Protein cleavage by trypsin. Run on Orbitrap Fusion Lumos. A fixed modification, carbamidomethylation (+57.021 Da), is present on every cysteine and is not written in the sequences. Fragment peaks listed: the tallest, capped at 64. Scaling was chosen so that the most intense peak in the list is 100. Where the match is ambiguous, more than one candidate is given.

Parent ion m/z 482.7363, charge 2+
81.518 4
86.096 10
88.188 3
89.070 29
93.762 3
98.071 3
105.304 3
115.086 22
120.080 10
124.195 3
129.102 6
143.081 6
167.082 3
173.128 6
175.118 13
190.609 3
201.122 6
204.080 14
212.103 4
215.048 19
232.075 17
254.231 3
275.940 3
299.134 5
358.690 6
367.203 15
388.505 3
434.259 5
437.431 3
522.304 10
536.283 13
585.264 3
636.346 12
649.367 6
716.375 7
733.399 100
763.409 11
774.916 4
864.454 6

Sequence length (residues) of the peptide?
8 residues.

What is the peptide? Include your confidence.
ACPNSFIR (99%)

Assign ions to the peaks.
175.118: y1 | 522.304: y4 | 636.346: y5 | 733.399: y6 | 367.203: y6(2+) | 232.075: b2 | 716.375: y6-NH3 | 358.690: y6-NH3(2+) | 204.080: a2 | 212.103: int PN | 299.134: int PNS | 86.096: Imm-L/I | 120.080: Imm-F

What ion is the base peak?
At m/z 733.399 the ion is y6, which denotes the last 6 residues (PNSFIR), charge 1+.

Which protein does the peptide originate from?
Alpha-2-macroglobulin (CLI71_08720, A0A2A6EEH8), residues 466 to 473 (other genes whose proteins hold it: 12).

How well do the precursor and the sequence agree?
-1.6 ppm, based on a calculated m/z of 482.7371.

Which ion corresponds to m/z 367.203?
The peak at m/z 367.203 is the ion y6(2+), which here means the last 6 residues (PNSFIR), charge 2+.